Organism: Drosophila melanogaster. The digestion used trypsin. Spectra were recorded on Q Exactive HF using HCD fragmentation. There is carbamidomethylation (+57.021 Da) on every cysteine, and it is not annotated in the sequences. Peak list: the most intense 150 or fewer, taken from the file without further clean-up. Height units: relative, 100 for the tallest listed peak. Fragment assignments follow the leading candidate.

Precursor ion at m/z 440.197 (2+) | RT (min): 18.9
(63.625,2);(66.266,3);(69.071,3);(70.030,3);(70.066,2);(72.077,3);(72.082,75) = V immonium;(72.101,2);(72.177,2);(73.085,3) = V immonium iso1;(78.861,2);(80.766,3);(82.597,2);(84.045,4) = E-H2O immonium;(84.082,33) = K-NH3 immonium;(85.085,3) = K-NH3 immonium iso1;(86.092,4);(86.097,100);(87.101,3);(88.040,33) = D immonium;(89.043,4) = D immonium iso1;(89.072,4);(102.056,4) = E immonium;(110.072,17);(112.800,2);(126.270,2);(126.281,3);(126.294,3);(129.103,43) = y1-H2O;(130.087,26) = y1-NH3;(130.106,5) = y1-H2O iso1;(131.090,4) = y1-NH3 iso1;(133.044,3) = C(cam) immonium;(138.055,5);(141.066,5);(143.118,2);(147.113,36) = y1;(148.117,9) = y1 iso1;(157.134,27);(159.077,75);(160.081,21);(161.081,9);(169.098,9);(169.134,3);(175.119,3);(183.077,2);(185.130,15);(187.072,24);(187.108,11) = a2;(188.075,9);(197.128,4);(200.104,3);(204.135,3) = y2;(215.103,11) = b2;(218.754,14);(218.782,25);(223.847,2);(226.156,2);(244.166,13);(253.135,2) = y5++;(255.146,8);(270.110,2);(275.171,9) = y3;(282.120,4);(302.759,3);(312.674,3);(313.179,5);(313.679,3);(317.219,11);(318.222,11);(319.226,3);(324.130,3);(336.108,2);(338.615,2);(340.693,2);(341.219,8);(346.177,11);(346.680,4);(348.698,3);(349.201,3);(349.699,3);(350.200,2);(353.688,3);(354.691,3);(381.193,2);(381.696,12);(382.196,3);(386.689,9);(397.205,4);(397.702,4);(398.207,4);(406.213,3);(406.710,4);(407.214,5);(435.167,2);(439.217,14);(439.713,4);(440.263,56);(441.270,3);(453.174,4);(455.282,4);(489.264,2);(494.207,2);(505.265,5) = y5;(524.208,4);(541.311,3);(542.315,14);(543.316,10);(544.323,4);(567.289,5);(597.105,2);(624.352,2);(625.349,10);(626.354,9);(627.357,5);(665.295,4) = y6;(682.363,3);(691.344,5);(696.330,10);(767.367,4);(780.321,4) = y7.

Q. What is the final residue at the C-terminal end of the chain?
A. Lysine, i.e. K.

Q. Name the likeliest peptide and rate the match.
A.
1) VDCTEAGK | high